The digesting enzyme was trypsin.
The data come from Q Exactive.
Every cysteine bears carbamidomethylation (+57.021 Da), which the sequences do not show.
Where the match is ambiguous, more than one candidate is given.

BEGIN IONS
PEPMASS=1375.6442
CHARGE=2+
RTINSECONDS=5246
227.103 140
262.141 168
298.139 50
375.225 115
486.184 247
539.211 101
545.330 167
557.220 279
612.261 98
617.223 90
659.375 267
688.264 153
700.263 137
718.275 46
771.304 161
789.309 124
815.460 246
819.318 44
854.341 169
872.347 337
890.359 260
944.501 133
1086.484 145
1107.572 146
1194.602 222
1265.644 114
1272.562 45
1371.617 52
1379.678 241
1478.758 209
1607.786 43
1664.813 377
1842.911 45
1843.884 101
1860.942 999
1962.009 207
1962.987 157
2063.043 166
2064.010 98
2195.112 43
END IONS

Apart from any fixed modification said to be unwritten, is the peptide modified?
No modifications to list.

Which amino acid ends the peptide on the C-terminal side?
Lysine, written K.

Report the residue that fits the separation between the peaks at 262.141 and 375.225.
Spacing 113.084 -> leucine or isoleucine (L/I), residue mass 113.084.

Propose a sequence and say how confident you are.
APESGDMTTPVGEVNASYEGVNGLIDK (99%)

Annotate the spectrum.
y2 262.141; y3 375.225; y5 545.330; y6 659.375; y8 815.460; y9 944.501; y10 1107.572; y11 1194.602; y12 1265.644; y13 1379.678; y14 1478.758; y15 1607.786; y16 1664.813; y18 1860.942; y19 1962.009; y20 2063.043; b3 298.139; b6 557.220; b7 688.264; b8 789.309; b9 890.359; b11 1086.484; b13 1272.562; b14 1371.617; y18-H2O 1842.911; y18-NH3 1843.884; b6-H2O 539.211; b8-H2O 771.304; b9-H2O 872.347; int PE 227.103; int PESGD 486.184; int PESGDM 617.223